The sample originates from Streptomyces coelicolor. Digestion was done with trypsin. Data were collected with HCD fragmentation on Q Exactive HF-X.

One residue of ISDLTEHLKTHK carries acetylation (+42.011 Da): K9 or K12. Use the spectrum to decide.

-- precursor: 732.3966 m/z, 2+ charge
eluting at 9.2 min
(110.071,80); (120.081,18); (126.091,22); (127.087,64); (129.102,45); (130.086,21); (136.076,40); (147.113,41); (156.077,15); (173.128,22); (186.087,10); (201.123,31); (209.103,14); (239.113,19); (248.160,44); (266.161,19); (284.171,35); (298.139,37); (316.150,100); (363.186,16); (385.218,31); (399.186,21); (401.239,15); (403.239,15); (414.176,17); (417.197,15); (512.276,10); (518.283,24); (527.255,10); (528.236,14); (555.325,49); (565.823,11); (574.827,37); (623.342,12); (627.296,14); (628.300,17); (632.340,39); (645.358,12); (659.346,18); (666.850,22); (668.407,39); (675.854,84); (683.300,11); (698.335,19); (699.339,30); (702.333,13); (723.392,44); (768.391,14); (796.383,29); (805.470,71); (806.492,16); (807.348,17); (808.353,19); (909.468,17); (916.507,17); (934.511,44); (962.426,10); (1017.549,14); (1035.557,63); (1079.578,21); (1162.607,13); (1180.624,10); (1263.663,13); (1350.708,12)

The fragment evidence, y1 at 147.113, y2 at 284.171 and y3 at 385.218, agrees with K9 but not with K12. Localized to K9: ISDLTEHLK[Acetyl]THK.

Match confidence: firm
Fragment matches: y1 = 147.113, y2 = 284.171, y3 = 385.218, y4 = 555.325, y5 = 668.407, y6 = 805.470, y6 2+ = 403.239, y7 = 934.511, y8 = 1035.557, y8 2+ = 518.283, y9 2+ = 574.827, y10 = 1263.663, y10 2+ = 632.340, y11 = 1350.708, y11 2+ = 675.854, b2 = 201.123, b3 = 316.150, b7 = 796.383, b8 = 909.468, b9 = 1079.578, b10 = 1180.624, b11 2+ = 659.346, y1-H2O = 129.102, y1-NH3 = 130.086, y2-H2O = 266.161, y7-H2O = 916.507, y8-H2O = 1017.549, y9-H2O 2+ = 565.823, y10-H2O 2+ = 623.342, y11-H2O 2+ = 666.850, b3-H2O = 298.139, b5-H2O = 512.276, b10-H2O = 1162.607, a2 = 173.128, a7 = 768.391, precursor-H2O 2+ = 723.392, TH internal = 239.113, SDLT internal = 417.197, Imm-H = 110.071, Imm-K(ac)-NH3 = 126.091